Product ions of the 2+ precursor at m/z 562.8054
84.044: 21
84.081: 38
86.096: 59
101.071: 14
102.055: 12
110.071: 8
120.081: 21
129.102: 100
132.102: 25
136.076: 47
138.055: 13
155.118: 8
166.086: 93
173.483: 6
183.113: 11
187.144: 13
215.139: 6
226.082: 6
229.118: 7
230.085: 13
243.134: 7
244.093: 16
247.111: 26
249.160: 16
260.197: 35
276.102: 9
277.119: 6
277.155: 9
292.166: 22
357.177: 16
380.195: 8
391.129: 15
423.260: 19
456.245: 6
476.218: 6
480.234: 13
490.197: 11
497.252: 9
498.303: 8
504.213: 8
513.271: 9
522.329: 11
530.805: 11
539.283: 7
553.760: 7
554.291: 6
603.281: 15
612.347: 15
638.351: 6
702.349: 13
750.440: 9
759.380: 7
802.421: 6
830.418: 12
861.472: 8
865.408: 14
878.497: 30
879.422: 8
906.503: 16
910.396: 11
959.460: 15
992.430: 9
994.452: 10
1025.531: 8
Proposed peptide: VM(+15.99)QDIVYKL (firm)
PTMs: oxidation on M2 | Error: +1.3 ppm | Explained intensity: 48% | Protein: Polycomb group RING finger protein 1 (PCGF1, Q9BSM1) | Protein's organism: Homo sapiens | Residues the ladder does not order: none
What each peak is: 132.102 y1, 260.197 y2, 423.260 y3, 522.329 y4, 750.440 y6, 878.497 y7, 1025.531 y8, 513.271 y8++, 247.111 b2, 490.197 b4, 603.281 b5, 702.349 b6, 865.408 b7, 497.252 b8++, 861.472 y7-NH3, 183.113 b2-CH4SO, 539.283 b5-CH4SO, 638.351 b6-CH4SO, 530.805 parent-CH4SO++, 554.291 parent-NH3++, 357.177 internal QDI, 391.129 internal M(+15.99)QD, 456.245 internal QDIV, 504.213 internal M(+15.99)QDI, 84.044 Imm-Q-NH3, 84.081 Imm-K-NH3, 86.096 Imm-L/I, 101.071 Imm-Q, 136.076 Imm-Y

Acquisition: Sample organism: Homo sapiens. Experimental condition: run type: fraction series; strain: SK-N-MC expressing HLA-A*02:01; material: cells; health: Ewing sarcoma; treatment: interferon gamma; dose: 100 IU/mL; time: 24 h; extract: HLA class I peptides (bb7.2 immunoprecipitation); fraction: 4. Protease: none. Spectra from Orbitrap Fusion, fragmentation method HCD.